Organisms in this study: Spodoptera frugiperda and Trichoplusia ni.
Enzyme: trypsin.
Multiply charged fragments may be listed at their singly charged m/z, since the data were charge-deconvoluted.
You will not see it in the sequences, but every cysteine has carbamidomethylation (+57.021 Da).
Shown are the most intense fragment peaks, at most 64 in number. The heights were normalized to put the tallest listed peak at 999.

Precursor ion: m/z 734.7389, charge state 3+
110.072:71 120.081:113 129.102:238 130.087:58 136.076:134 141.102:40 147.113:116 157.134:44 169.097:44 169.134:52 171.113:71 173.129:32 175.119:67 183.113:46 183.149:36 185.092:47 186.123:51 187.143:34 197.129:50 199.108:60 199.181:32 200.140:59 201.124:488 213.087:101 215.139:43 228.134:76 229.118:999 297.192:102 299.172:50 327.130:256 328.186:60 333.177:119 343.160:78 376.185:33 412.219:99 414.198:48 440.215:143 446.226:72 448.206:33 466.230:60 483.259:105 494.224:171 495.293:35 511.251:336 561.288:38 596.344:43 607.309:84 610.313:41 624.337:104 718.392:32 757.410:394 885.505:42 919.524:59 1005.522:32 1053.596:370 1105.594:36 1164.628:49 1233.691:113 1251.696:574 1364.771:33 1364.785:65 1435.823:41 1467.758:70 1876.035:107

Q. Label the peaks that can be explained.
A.
| m/z | ion |
|---|---|
| 147.113 | y1 +K |
| 333.177 | y3 +GE |
| 448.206 | y4 +D |
| 561.288 | y5 +L |
| 757.410 | y7 +PV |
| 885.505 | y8 +K |
| 1053.596 | y10 +PA |
| 1251.696 | y12 +PT |
| 1364.785 | y13 +I |
| 1435.823 | y14 +A |
| 229.118 | b2 +VE |
| 328.186 | b3 +V |
| 129.102 | y1-H2O |
| 130.087 | y1-NH3 |
| 1233.691 | y12-H2O |
| 201.124 | a2 |
| 141.102 | internal PA-CO |
| 169.097 | internal PA |
| 169.134 | internal VP-CO |
| 171.113 | internal PT-CO |
| 185.092 | internal PD-CO |
| 197.129 | internal VP |
| 199.108 | internal PT |
| 200.140 | internal AK |
| 213.087 | internal PD |
| 228.134 | internal NL |
| 297.192 | internal PAK |
| 299.172 | internal NLA |
| 327.130 | internal PDN |
| 343.160 | internal DNL |
| 414.198 | internal DNLA |
| 440.215 | internal PDNL |
| 495.293 | internal PTPAK |
| 511.251 | internal PDNLA |
| 624.337 | internal PDNLAI |

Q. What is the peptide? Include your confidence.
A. {"VEVPDNLAIPTPAKPVLDGEK": "99%"}

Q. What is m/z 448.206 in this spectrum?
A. m/z 448.206 is identified as y4, representing the last 4 residues (DGEK), charge 1+.